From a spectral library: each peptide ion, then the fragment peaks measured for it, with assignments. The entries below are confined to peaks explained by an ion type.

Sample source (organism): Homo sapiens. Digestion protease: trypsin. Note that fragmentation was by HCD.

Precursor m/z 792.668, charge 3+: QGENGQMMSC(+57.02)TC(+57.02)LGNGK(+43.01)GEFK
BEGIN PEAKS
> 879.433  100 (y8)
> 480.246  42 (y4)
> 745.289  37 (b7)
> 728.268  37 (b7-NH3)
> 862.406  37 (y8-NH3)
> 294.181  34 (y2)
> 992.518  34 (y9)
> 876.332  25 (b8)
> 597.225  24 (b6-NH3)
> 708.365  24 (y6)
> 1152.538  24 (y10)
> 614.253  21 (b6)
> 822.409  20 (y7)
> 469.169  19 (b5-NH3)
> 859.307  18 (b8-NH3)
> 945.361  17 (b9-H2O)
> 858.319  14 (b8-H2O)
> 963.367  14 (b9)
> 975.488  13 (y9-NH3)
> 727.280  12 (b7-H2O)
> 1135.517  12 (y10-NH3)
> 172.072  11 (int. NG)
> 1253.589  10 (y11)
> 298.103  10 (b3-NH3)
> 262.086  10 (int. C(+57.02)T)
> 315.130  10 (b3)
> 1207.437  9 (b11-H2O iso1)
> 412.146  9 (b4-NH3)
> 1206.442  8 (b11-H2O)
> 248.070  8 (int. SC(+57.02))
> 1123.400  8 (b10)
> 596.248  6 (b6-H2O)
> 1384.477  5 (b12)
> 1224.435  5 (b11)
> 1236.567  5 (y11-NH3)
> 486.195  5 (b5)
> 186.088  5 (b2)
> 349.115  4 (int. SC(+57.02)T)
> 805.376  4 (y7-NH3)
> 411.162  4 (b4-H2O)
> 1105.388  4 (b10-H2O)
> 234.090  4 (int. C(+57.02)T-CO)
> 301.114  4 (int. GEN)
> 651.344  4 (y5)
> 488.248  3 (y9-NH3(2+))
END PEAKS
Conf.: 90%